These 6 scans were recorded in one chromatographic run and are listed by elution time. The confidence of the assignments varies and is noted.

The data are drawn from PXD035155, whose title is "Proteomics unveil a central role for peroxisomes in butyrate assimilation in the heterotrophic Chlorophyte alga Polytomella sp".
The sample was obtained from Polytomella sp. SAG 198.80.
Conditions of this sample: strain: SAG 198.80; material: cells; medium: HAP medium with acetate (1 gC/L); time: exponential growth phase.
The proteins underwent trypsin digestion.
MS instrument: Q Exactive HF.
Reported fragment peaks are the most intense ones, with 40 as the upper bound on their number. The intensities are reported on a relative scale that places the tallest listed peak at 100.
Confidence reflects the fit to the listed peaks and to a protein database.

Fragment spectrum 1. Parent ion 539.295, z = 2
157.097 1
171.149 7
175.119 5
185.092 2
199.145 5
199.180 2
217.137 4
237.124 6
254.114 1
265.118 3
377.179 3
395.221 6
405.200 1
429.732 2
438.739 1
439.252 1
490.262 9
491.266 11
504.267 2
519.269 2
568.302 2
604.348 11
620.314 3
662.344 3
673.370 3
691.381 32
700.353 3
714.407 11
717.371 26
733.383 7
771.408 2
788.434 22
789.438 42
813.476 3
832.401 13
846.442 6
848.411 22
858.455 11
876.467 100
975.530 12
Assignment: TYVPLVEEK - fair, 70%
Peak labels:
157.097 1 ?
171.149 7 ?
175.119 5 ?
185.092 2 ?
199.145 5 ?
199.180 2 ?
217.137 4 ?
237.124 6 a2
254.114 1 ?
265.118 3 b2
377.179 3 ?
395.221 6 ?
405.200 1 y3
429.732 2 ?
438.739 1 ?
439.252 1 ?
490.262 9 ?
491.266 11 ?
504.267 2 y4
519.269 2 ?
568.302 2 ?
604.348 11 ?
620.314 3 ?
662.344 3 ?
673.370 3 ?
691.381 32 ?
700.353 3 ?
714.407 11 y6
717.371 26 ?
733.383 7 ?
771.408 2 ?
788.434 22 ?
789.438 42 ?
813.476 3 y7
832.401 13 ?
846.442 6 ?
848.411 22 ?
858.455 11 ?
876.467 100 ?
975.530 12 ?

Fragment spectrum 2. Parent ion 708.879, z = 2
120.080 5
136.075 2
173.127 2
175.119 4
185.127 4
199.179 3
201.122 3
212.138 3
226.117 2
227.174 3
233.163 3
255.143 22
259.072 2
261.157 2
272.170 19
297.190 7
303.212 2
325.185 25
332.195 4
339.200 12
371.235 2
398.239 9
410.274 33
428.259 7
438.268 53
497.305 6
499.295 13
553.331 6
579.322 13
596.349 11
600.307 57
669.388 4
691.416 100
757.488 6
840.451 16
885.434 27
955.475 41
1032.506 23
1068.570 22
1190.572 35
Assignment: ILSAFGLDPAAADR - fair, 65%
Peak labels:
120.080 5 Imm-F
136.075 2 ?
173.127 2 ?
175.119 4 y1
185.127 4 ?
199.179 3 a2
201.122 3 ?
212.138 3 ?
226.117 2 ?
227.174 3 b2
233.163 3 ?
255.143 22 ?
259.072 2 ?
261.157 2 ?
272.170 19 ?
297.190 7 ?
303.212 2 ?
325.185 25 ?
332.195 4 ?
339.200 12 ?
371.235 2 ?
398.239 9 ?
410.274 33 ?
428.259 7 ?
438.268 53 ?
497.305 6 ?
499.295 13 ?
553.331 6 ?
579.322 13 ?
596.349 11 ?
600.307 57 y6
669.388 4 ?
691.416 100 ?
757.488 6 ?
840.451 16 ?
885.434 27 y9
955.475 41 ?
1032.506 23 y10
1068.570 22 ?
1190.572 35 y12

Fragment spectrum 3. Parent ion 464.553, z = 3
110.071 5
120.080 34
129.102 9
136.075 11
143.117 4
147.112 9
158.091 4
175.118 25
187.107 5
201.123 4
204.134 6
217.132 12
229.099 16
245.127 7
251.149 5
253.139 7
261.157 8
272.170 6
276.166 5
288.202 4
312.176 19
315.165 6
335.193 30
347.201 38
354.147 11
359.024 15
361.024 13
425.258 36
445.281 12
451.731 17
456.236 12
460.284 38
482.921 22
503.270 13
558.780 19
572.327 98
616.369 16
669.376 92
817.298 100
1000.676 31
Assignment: unknown

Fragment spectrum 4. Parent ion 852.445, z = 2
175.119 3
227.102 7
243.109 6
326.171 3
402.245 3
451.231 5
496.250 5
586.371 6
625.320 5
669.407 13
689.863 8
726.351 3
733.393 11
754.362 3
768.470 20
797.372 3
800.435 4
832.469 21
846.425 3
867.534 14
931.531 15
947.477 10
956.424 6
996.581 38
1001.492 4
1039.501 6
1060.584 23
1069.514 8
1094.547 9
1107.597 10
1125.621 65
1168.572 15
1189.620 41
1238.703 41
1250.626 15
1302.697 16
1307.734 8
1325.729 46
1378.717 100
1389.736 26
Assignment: no reliable match

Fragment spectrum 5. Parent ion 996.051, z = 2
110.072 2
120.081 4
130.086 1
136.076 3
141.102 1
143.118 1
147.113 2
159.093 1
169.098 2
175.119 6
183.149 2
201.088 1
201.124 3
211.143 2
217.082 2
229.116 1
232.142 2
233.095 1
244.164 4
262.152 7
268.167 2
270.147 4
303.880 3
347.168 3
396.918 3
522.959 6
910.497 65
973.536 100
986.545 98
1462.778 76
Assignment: no peptide assigned

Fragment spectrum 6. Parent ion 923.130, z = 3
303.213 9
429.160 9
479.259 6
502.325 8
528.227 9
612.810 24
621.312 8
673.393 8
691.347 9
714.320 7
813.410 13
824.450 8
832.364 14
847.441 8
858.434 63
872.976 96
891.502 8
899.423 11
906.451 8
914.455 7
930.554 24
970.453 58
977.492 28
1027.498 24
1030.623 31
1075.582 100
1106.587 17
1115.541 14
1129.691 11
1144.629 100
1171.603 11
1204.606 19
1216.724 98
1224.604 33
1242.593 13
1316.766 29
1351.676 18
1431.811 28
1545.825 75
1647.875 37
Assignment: FLPPVEM[Oxidation]SELAWFEPSFAVGVDKR - tentative, 60%
Peak labels:
303.213 9 y2
429.160 9 ?
479.259 6 ?
502.325 8 ?
528.227 9 ?
612.810 24 ?
621.312 8 ?
673.393 8 y6
691.347 9 ?
714.320 7 ?
813.410 13 ?
824.450 8 ?
832.364 14 ?
847.441 8 ?
858.434 63 ?
872.976 96 ?
891.502 8 y8
899.423 11 b8-H2O
906.451 8 ?
914.455 7 ?
930.554 24 ?
970.453 58 ?
977.492 28 ?
1027.498 24 ?
1030.623 31 ?
1075.582 100 y10
1106.587 17 ?
1115.541 14 ?
1129.691 11 ?
1144.629 100 ?
1171.603 11 ?
1204.606 19 y11
1216.724 98 ?
1224.604 33 ?
1242.593 13 ?
1316.766 29 ?
1351.676 18 y12
1431.811 28 ?
1545.825 75 ?
1647.875 37 ?